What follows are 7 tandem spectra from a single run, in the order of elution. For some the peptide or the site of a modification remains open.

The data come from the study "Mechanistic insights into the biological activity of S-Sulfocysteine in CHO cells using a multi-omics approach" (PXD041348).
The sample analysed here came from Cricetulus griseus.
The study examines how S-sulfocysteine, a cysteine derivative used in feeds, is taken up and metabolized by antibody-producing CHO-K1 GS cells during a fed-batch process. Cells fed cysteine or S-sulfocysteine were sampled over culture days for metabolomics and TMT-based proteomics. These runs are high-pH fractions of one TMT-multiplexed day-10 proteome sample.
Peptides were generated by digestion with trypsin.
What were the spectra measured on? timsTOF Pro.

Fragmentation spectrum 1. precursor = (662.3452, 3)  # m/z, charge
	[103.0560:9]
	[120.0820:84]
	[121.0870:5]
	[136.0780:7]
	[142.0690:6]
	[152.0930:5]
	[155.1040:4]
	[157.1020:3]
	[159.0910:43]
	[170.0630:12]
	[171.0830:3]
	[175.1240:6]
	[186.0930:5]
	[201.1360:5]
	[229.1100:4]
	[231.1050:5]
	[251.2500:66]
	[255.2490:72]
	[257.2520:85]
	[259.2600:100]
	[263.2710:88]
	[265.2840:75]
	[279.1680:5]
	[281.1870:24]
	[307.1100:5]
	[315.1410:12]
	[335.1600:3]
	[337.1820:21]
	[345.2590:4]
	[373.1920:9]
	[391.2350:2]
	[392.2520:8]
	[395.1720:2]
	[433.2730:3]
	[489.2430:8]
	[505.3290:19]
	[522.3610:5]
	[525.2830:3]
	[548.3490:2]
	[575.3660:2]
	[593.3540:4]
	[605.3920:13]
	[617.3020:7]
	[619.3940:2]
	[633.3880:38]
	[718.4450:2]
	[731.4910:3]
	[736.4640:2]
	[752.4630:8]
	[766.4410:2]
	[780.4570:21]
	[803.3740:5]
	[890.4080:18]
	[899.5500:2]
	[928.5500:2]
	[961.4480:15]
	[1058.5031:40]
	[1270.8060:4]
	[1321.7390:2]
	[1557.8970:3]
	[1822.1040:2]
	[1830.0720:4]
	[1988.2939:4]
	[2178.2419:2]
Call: [TMTpro]-SLQFFPASWQGEQR (prob. 0.99)
Chemical formula: C85[13C]7H134N22[15N]2O25; Explained intensity: 32%; Order taken from the database: G11-E12, Q13-R14
Fragment ions: 120.0820 (imm F); 121.0870 (imm F iso1); 152.0930 (y2^2); 159.0910 (imm W); 392.2520 (b1); 489.2430 (y4); 505.3290 (b2); 605.3920 (a3); 617.3020 (y5); 633.3880 (b3); 752.4630 (a4); 780.4570 (b4); 803.3740 (y6); 890.4080 (y7); 961.4480 (y8); 1058.5031 (y9)

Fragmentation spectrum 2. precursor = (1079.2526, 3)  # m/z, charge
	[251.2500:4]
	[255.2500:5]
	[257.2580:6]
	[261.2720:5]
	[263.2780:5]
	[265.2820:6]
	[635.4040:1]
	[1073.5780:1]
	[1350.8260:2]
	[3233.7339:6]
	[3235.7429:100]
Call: [TMTpro]-SFDC[Carbamidomethyl]SNPLFGQTLNPWK[TMTpro]PSK[TMTpro] (prob. 0.60)
Fragment ions: 635.4040 (y3); 1073.5780 (prec-NH3^3); 1350.8260 (y6); 3235.7429 (prec)

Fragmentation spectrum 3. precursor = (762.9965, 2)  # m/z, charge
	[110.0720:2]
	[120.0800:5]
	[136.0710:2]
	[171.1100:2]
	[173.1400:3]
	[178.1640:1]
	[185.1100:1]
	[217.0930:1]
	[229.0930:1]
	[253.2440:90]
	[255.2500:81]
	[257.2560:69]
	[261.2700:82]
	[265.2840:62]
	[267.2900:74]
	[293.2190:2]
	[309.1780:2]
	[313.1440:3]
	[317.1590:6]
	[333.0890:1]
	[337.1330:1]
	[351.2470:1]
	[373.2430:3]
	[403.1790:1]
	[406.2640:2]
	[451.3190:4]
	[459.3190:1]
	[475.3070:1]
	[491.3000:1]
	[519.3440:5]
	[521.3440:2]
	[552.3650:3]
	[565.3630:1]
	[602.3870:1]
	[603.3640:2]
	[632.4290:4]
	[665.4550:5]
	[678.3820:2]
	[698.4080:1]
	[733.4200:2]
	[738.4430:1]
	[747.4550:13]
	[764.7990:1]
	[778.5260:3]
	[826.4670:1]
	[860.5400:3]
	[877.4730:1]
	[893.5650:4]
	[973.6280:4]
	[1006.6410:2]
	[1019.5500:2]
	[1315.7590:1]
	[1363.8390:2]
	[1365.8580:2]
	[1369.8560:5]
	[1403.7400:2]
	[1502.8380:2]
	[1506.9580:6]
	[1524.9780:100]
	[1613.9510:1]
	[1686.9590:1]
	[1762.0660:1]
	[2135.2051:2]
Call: [TMTpro]-TIIDILTK[TMTpro] (prob. 0.90)
Chemical formula: C58[13C]14H127N11[15N]4O19; Explained intensity: 22%; Order taken from the database: none
Fragment ions: 406.2640 (b1); 451.3190 (y1); 519.3440 (b2); 552.3650 (y2); 632.4290 (b3); 665.4550 (y3); 747.4550 (b4); 778.5260 (y4); 860.5400 (b5); 893.5650 (y5); 973.6280 (b6); 1006.6410 (y6); 1524.9780 (prec)

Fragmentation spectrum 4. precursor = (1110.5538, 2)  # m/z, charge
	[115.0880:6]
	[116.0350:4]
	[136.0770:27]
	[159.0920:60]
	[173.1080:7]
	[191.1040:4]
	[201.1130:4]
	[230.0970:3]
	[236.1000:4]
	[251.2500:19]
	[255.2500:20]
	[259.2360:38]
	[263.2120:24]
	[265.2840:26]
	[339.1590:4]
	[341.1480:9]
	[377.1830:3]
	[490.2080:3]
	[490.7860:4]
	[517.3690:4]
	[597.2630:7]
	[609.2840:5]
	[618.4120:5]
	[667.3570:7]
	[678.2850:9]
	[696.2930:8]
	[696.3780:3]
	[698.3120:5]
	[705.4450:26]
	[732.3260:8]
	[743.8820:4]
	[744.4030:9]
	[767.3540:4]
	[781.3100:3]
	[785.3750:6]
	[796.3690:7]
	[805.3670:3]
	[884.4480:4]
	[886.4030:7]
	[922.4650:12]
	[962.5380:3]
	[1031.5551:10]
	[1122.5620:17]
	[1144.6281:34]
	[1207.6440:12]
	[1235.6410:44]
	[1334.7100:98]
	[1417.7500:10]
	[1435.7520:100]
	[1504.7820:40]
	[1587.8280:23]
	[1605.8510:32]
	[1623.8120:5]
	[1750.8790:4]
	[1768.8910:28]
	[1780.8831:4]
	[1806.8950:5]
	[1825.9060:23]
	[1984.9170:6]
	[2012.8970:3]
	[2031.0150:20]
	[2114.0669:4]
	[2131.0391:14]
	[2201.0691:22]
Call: [TMTpro]-LVTSPC[Carbamidomethyl]C[Carbamidomethyl]IVTSTYGWTA (prob. 0.99)
Chemical formula: C92[13C]7H155N21[15N]2O30S2; Explained intensity: 59%; Order taken from the database: L1-V2, P5-C6, Y13-G14
Fragment ions: 136.0770 (imm Y); 159.0920 (imm W); 191.1040 (y2); 377.1830 (y3); 517.3690 (b2); 597.2630 (y5); 618.4120 (b3); 698.3120 (y6); 705.4450 (b4); 886.4030 (y8); 962.5380 (b6); 1122.5620 (b7); 1207.6440 (a8); 1235.6410 (b8); 1334.7100 (b9); 1417.7500 (b10-H2O); 1435.7520 (b10); 1504.7820 (b11-H2O); 1605.8510 (b12-H2O); 1623.8120 (b12); 1768.8910 (b13-H2O); 1825.9060 (b14-H2O); 2131.0391 (b16)

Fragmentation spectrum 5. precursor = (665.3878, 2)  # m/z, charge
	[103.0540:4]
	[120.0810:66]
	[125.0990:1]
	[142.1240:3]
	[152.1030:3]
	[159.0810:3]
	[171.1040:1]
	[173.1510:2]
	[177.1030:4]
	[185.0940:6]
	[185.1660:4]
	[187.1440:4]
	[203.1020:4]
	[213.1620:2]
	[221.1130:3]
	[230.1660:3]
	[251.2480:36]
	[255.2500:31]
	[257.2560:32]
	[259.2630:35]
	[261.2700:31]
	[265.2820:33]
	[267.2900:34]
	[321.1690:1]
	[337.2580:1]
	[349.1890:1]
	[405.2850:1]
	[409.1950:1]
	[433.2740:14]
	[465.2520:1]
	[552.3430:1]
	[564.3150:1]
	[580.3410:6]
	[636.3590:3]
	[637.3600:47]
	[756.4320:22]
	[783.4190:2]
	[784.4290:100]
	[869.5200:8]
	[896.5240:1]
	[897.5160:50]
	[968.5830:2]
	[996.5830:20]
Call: [TMTpro]-QFGFIVLTT (prob. 0.98)
Chemical formula: C58[13C]7H101N11[15N]2O16; Explained intensity: 55%; Order taken from the database: none
Fragment ions: 120.0810 (imm F); 203.1020 (y2-H2O); 221.1130 (y2); 433.2740 (b1); 465.2520 (int. FGFI); 552.3430 (a2); 580.3410 (b2); 637.3600 (b3); 756.4320 (a4); 784.4290 (b4); 869.5200 (a5); 897.5160 (b5); 968.5830 (a6); 996.5830 (b6)

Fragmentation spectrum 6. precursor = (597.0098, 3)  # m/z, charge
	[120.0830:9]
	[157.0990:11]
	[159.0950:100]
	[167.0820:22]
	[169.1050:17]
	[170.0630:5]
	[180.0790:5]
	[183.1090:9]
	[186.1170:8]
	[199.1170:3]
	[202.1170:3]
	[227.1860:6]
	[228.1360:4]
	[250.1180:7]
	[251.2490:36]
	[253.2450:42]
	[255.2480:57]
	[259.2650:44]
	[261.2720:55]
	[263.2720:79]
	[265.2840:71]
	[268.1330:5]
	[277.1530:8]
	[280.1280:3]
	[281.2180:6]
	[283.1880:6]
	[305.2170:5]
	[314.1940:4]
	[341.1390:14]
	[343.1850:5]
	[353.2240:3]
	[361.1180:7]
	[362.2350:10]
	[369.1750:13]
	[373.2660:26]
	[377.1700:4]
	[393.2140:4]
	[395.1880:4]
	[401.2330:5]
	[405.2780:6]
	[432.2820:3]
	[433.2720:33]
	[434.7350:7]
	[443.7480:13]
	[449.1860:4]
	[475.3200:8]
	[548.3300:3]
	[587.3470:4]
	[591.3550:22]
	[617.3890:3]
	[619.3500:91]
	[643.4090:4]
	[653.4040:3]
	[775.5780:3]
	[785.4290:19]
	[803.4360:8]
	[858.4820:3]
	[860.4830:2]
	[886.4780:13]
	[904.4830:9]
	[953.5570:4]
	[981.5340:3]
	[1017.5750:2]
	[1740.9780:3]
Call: [TMTpro]-GAWPSTLLSVQNVI (prob. 0.75)
Fragment ions: 362.2350 (b1); 405.2780 (a2); 433.2720 (b2); 591.3550 (a3); 619.3500 (b3); 785.4290 (b5-H2O); 803.4360 (b5); 886.4780 (b6-H2O); 904.4830 (b6); 1017.5750 (b7)

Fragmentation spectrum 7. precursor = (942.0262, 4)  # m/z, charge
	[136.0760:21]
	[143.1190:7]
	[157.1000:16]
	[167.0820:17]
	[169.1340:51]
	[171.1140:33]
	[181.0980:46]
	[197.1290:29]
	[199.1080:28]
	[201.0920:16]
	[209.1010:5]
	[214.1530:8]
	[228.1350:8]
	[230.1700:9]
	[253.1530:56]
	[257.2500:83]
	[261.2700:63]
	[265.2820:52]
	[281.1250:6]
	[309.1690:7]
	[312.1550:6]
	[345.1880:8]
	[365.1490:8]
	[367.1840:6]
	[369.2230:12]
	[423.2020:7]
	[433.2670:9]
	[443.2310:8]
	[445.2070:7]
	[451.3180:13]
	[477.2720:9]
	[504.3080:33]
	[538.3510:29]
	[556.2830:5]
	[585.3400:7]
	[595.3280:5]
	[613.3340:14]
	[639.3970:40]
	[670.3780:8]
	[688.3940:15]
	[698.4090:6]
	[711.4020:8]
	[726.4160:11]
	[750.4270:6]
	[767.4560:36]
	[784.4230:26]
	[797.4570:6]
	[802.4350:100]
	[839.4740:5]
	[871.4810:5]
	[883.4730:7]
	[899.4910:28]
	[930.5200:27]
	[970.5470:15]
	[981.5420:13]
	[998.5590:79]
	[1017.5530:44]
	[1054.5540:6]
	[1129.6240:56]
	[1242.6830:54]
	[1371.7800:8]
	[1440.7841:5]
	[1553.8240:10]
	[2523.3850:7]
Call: none found